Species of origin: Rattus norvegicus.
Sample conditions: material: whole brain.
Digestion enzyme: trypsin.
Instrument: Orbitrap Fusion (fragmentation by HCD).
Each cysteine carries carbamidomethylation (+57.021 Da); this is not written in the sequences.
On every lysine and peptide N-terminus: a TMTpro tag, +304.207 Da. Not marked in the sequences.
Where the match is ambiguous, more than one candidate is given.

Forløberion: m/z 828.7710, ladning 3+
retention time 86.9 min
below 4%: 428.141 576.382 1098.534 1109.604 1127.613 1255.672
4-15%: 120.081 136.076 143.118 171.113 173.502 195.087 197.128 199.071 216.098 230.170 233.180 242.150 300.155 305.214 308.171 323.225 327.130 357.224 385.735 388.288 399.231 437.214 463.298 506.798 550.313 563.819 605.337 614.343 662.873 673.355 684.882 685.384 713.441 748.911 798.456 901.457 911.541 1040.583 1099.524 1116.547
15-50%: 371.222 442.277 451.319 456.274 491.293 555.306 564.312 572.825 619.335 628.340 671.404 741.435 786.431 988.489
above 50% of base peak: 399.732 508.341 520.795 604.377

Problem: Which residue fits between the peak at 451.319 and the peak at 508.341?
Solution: With a residue mass of 57.021, glycine (G) matches the gap of 57.022.

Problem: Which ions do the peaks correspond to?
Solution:
136.076  Imm-Y
143.118  int GL-CO
171.113  int GL
195.087  int HG
216.098  int SQ
242.150  int QI
300.155  int GLE
305.214  cleaved tag
308.171  int LHG
371.222  b3++
399.732  b4++
437.214  int HGLE
451.319  y1
456.274  b5++
463.298  a1
491.293  b1
508.341  y2
520.795  b6++
555.306  b7-H2O++
564.312  b7++
576.382  a2
604.377  b2
619.335  b8-H2O++
628.340  b8++
671.404  y3
684.882  b9++
685.384  b9++ iso1
713.441  a3
741.435  b3
748.911  b10++
786.431  y4
798.456  b4
901.457  y5
911.541  b5
988.489  y6
1040.583  b6
1098.534  y7-H2O
1099.524  y7-NH3
1109.604  b7-H2O
1116.547  y7
1127.613  b7
1255.672  b8

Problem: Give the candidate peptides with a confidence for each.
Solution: WLHGLESQIQSDDYGK - 99%

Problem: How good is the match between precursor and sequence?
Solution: The deviation from the calculated m/z of 828.7720 is -1.2 ppm.

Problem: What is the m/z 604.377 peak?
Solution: m/z 604.377 represents b2, namely the first 2 residues (WL), charge 1+.